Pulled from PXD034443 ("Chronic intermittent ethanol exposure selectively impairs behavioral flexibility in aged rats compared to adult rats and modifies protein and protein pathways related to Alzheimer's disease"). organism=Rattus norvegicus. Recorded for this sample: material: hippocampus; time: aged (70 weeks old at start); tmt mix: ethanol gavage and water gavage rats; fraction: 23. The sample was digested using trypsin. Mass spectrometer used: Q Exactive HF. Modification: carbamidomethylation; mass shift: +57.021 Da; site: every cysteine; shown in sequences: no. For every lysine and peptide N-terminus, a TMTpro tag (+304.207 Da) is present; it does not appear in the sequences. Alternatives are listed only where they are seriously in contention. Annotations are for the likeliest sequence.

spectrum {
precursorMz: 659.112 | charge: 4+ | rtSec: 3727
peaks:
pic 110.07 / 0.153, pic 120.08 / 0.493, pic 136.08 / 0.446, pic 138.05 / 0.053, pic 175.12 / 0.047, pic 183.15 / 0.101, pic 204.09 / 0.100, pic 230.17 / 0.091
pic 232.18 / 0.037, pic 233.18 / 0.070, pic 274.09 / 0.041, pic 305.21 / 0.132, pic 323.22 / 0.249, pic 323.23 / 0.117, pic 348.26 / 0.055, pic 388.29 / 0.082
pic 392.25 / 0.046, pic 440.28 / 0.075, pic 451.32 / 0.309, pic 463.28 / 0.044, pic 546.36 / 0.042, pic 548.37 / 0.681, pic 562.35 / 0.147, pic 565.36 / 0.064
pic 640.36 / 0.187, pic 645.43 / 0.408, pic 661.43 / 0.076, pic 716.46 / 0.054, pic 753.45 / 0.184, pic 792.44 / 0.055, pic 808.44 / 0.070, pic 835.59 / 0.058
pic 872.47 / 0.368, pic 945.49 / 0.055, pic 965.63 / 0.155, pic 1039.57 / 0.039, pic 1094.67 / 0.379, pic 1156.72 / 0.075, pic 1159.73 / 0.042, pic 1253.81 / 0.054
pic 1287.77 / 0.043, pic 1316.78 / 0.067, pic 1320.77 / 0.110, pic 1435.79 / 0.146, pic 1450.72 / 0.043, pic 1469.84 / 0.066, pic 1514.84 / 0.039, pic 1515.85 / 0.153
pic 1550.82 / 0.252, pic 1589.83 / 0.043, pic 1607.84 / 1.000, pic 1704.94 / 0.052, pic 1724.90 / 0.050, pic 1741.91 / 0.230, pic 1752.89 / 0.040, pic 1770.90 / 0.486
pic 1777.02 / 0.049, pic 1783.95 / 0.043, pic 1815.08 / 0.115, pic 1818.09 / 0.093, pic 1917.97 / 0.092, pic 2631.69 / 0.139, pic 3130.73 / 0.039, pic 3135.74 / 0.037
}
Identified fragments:
ion	m/z
b9	1607.84
y2	548.37
imm. F	120.08
b10	1770.90
imm. Y	136.08
y3	645.43
b4	1094.67
y1	451.32
b8	1550.82
y3 2+	323.22
b3	965.63
b7	1435.79
intact tag	305.21
b6	1320.77
b11	1917.97
y4	716.46
b9-H2O	1589.83
b10-H2O	1752.89
Peptide matches:
* IKDEPEDDGYFAPPK: 0.99
Formula: C102[13C]21H188N20[15N]6O36
Calculated mass: 2632.4206 Da
Share of listed intensity explained: 58%
Cleavages seen: 11 of 14
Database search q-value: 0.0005
Protein match: DNA topoisomerase 1 (Top1, Q9WUL0)
Protein positions: 118-132
Protein's organism: Rattus norvegicus
Neutral mass: 2632.419 Da